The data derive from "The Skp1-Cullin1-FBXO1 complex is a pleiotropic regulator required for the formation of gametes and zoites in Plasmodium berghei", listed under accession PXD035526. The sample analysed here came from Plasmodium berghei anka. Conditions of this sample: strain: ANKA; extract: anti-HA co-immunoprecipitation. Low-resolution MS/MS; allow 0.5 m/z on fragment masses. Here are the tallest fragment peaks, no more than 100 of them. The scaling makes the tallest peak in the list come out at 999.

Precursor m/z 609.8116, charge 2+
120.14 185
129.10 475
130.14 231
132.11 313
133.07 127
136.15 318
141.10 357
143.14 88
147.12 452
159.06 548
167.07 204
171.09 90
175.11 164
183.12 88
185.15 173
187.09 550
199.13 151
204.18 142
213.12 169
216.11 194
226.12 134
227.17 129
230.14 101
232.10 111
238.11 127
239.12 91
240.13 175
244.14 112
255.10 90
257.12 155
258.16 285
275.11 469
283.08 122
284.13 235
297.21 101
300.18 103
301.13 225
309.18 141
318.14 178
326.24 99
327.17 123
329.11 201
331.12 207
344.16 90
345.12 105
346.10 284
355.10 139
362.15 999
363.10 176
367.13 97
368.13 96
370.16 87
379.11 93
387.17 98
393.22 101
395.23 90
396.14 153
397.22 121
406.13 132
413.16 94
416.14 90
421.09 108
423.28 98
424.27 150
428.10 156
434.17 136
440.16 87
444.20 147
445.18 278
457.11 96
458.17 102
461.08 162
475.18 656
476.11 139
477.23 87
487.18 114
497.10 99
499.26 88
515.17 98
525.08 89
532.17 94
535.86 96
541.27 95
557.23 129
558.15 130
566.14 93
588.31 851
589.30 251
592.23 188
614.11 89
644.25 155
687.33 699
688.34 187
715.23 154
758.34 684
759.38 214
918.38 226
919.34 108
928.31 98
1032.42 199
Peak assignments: y(1) +K (147.12), y(2) +Q (275.11), y(3) +S (362.15), y(4) +I (475.18), y(5) +I (588.31), y(6) +V (687.33), y(7) +A (758.34), y(8) +C(+57.02) (918.38), y(9) +N (1032.42), b(2) +GE (187.09), b(3) +N (301.13), b(4) +C(+57.02) (461.08), b(5) +A (532.17), y(1)-18 (129.10), y(2)-18 (257.12), b(3)-18 (283.08), b(3)-17 (284.13), b(4)-17 (444.20), a(2) (159.06), y(3)-18 or y(6)^2+ (344.16), y(3) 13C (363.10), y(4) 13C (476.11), y(5) 13C (589.30), y(6) 13C (688.34), y(7) 13C (759.38), y(8) 13C (919.34)
Suggested sequence: GENC(+57.02)AVIISQK [0.99]
PTMs: carbamidomethylation on C4
Molecular formula: C50H87N15O18S
Error: +1.0 ppm
Explained intensity: 47%
Precursor neutral mass: 1217.609 Da
Stretches of unproven order: G1-E2